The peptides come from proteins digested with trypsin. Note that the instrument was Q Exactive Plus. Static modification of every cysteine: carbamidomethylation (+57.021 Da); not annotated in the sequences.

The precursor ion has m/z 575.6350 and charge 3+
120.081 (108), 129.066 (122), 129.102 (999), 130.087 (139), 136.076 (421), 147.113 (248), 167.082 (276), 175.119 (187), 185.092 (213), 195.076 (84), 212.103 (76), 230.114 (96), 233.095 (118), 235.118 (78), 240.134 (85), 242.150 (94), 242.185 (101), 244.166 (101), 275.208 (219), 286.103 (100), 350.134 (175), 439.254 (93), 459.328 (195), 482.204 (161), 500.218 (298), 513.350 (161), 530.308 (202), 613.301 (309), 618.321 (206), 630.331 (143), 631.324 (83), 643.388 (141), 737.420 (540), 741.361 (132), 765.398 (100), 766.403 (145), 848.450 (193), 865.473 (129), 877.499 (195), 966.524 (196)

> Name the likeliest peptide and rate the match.
EMKELQTQYDALKK
Estimated confidence: very strong

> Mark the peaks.
y1-H2O = 129.102; y6 = 737.420; immonium Y = 136.076; b5-H2O = 613.301; b4-H2O = 500.218; y1 = 147.113; y2 = 275.208; y8 = 966.524; y4 = 459.328; y7-NH3 = 848.450; internal-YDA = 350.134; y1-NH3 = 130.087; b6-H2O = 741.361; y7 = 865.473; a2 = 233.095; internal-LK = 242.185; internal-QT = 230.114; internal-LQ = 242.150; internal-QT-H2O = 212.103

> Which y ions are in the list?
y1, y2, y4, y6, y7 and y8.